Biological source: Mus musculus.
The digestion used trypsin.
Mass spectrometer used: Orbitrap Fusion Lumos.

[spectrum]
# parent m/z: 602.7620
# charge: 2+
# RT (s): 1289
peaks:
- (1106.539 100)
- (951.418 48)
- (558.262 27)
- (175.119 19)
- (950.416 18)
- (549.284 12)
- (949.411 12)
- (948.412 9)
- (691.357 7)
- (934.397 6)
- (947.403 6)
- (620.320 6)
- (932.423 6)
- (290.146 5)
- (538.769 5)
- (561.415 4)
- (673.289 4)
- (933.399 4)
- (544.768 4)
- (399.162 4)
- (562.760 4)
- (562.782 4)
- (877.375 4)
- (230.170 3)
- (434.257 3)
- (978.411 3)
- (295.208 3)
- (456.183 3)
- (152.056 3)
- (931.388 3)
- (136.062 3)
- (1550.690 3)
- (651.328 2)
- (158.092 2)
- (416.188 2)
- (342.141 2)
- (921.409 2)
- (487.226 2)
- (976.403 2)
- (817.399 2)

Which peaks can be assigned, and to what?
175.119 (y_1+), 290.146 (y_2+), 434.257 (b_1+), 549.284 (b_2+), 620.320 (b_3+), 691.357 (b_4+), 158.092 (y_1-NH3+), 416.188 (y_4-H3PO4+), 487.226 (y_5-H3PO4+), 558.262 (y_6-H3PO4+), 673.289 (y_7-H3PO4+), 817.399 (b_6-H3PO4+), 932.423 (b_7-H3PO4+)

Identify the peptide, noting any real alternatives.
(+304.21)-EDAAGS(+79.97)DR, probability 99%